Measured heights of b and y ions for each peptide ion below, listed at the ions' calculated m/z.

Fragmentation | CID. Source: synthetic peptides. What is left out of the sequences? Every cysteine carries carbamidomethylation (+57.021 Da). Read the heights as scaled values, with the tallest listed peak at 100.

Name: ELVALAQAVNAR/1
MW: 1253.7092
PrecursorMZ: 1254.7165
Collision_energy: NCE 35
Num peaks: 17
360.199 1 y3
413.239 7 b4
459.267 4 y4
526.324 9 b5
530.305 8 y5
597.361 11 b6
658.363 5 y6
725.419 15 b7
729.400 10 y7
796.456 31 b8
842.484 10 y8
895.525 11 b9
913.521 9 y9
1009.568 2 b10
1012.590 10 y10
1080.605 16 b11
1125.674 100 y11

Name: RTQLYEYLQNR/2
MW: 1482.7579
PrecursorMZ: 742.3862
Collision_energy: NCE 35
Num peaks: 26
258.156 3 b2
289.162 4 y2
331.685 1 b5 2+
347.188 1 y5 2+
386.215 5 b3
396.206 1 b6 2+
417.220 6 y3
477.738 4 b7 2+
499.299 13 b4
530.305 11 y4
534.280 2 b8 2+
598.309 1 b9 2+
655.330 3 b10 2+
662.362 22 b5
664.336 1 y10 2+
693.368 100 y5
791.405 98 b6
822.410 13 y6
954.468 34 b7
985.474 24 y7
1067.552 53 b8
1098.558 13 y8
1195.611 37 b9
1226.616 17 y9
1309.654 34 b10
1327.664 35 y10

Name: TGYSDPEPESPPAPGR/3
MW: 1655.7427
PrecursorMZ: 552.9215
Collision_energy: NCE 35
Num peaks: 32
159.076 1 b2
165.100 1 y3 2+
175.119 7 y1
200.619 1 y4 2+
232.140 3 y2
249.145 9 y5 2+
297.672 100 y6 2+
322.140 12 b3
329.193 26 y3
341.188 9 y7 2+
400.230 10 y4
409.172 9 b4
454.235 20 y9 2+
497.283 91 y5
524.199 41 b5
567.283 6 y11 2+
594.336 45 y6
621.251 5 b6
624.796 17 y12 2+
668.312 50 y13 2+
681.368 8 y7
749.844 74 y14 2+
750.294 74 b7
778.355 20 y15 2+
810.410 1 y8
847.347 5 b8
907.463 4 y9
976.389 7 b9
1036.506 1 y10
1063.422 38 b10
1160.474 1 b11
1328.564 1 b13

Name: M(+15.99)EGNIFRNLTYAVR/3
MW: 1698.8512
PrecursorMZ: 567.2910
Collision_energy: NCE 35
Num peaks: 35
173.116 1 y3 2+
175.119 1 y1
254.648 1 y4 2+
274.187 1 y2
277.085 3 b2
305.171 1 y5 2+
334.107 1 b3
345.224 5 y3
361.713 1 y6 2+
418.735 1 y7 2+
432.705 2 b7 2+
448.150 2 b4
489.727 6 b8 2+
496.785 7 y8 2+
508.288 18 y4
546.269 100 b9 2+
561.234 18 b5
570.320 1 y9 2+
596.793 8 b10 2+
609.336 25 y5
626.862 8 y10 2+
678.324 1 b11 2+
683.883 9 y11 2+
708.302 1 b6
712.394 60 y12 2+
722.420 2 y6
763.377 1 b13 2+
776.915 12 y13 2+
836.462 3 y7
864.403 1 b7
978.446 1 b8
1091.530 1 b9
1192.578 1 b10
1252.716 1 y10
1426.678 1 b12

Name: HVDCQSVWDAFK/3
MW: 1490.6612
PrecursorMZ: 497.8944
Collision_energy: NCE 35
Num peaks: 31
147.113 2 y1
183.113 3 y3 2+
237.135 1 b2
256.600 2 b4 2+
294.181 4 y2
320.629 13 b5 2+
333.666 9 y5 2+
352.162 4 b3
364.145 34 b6 2+
365.218 6 y3
383.200 17 y6 2+
413.679 17 b7 2+
426.716 7 y7 2+
480.245 34 y4
490.745 1 y8 2+
506.719 3 b8 2+
512.192 4 b4
564.232 4 b9 2+
599.751 5 b10 2+
628.274 1 y10 2+
640.251 16 b5
666.325 100 y5
673.285 10 b11 2+
727.283 11 b6
765.393 25 y6
826.351 8 b7
852.425 14 y7
980.484 1 y8
1012.431 1 b8
1127.458 1 b9
1198.495 1 b10

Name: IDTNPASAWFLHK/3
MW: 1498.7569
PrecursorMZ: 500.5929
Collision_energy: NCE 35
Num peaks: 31
147.113 1 y1
199.132 1 y3 2+
229.118 20 b2
272.666 1 y4 2+
284.172 2 y2
330.166 2 b3
365.705 2 y5 2+
397.256 2 y3
401.224 2 y6 2+
444.209 4 b4
444.740 3 y7 2+
480.259 3 y8 2+
528.785 27 y9 2+
541.262 2 b5
544.324 3 y4
585.806 8 y10 2+
612.299 2 b6
636.330 100 y11 2+
677.333 3 b12 2+
693.844 70 y12 2+
699.331 7 b7
730.404 4 y5
770.368 1 b8
801.441 1 y6
888.473 5 y7
956.447 1 b9
959.510 1 y8
1056.562 2 y9
1103.516 1 b10
1170.605 1 y10
1216.600 1 b11

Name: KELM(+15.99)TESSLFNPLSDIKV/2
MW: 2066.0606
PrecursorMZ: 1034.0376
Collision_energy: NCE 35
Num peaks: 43
359.265 24 y3
371.229 3 b3
474.292 11 y4
518.255 4 b9 2+
518.264 4 b4
561.324 17 y5
573.332 2 y10 2+
619.312 6 b5
648.811 5 b11 2+
660.364 2 y12 2+
674.408 12 y6
697.337 9 b12 2+
724.885 3 y13 2+
748.355 22 b6
753.879 16 b13 2+
771.461 99 y7
775.409 4 y14 2+
797.395 5 b14 2+
835.387 17 b7
854.909 12 b15 2+
885.504 54 y8
905.469 5 y16 2+
911.451 14 b16 2+
922.419 17 b8
975.498 25 b17 2+
1032.572 1 y9
1035.503 3 b9
1145.656 23 y10
1182.571 56 b10
1232.688 45 y11
1296.614 100 b11
1319.721 51 y12
1393.667 3 b12
1448.763 17 y13
1506.751 22 b13
1549.811 19 y14
1593.783 11 b14
1696.846 9 y15
1708.810 45 b15
1809.930 5 y16
1821.894 26 b16
1938.973 2 y17
1949.989 1 b17